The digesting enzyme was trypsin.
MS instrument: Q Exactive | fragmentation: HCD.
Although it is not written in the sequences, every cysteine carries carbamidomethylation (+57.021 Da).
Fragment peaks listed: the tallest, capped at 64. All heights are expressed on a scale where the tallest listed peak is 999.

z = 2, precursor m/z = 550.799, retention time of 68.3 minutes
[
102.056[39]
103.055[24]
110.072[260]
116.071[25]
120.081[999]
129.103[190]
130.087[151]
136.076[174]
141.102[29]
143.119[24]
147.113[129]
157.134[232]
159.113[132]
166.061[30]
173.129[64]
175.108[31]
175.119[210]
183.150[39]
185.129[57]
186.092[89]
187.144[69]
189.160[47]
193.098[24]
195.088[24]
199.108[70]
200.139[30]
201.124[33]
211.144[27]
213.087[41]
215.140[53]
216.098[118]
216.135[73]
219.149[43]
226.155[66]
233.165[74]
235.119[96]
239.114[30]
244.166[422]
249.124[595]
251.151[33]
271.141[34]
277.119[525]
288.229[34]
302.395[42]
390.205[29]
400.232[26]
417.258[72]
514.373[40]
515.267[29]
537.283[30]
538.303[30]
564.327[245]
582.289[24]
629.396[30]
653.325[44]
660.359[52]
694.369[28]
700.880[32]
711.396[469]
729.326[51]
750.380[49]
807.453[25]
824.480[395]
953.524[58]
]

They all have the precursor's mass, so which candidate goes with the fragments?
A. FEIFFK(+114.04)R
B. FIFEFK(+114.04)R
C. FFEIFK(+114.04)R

Answer: A, FEIFFK(+114.04)R. Matches among the b and y ions: 8 for A, 4 for B and 4 for C.

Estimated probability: 0.99
Matched peaks: imm. E at 102.056, imm. F at 120.081, y1 at 175.119, a2 at 249.124, b2 at 277.119, b3 at 390.205, y2-17 at 400.232, y2 at 417.258, int. FFK(+114.04) at 537.283, y3 at 564.327, y4-17 at 694.369, y4 at 711.396, y5-17 at 807.453, y5 at 824.480, y6 at 953.524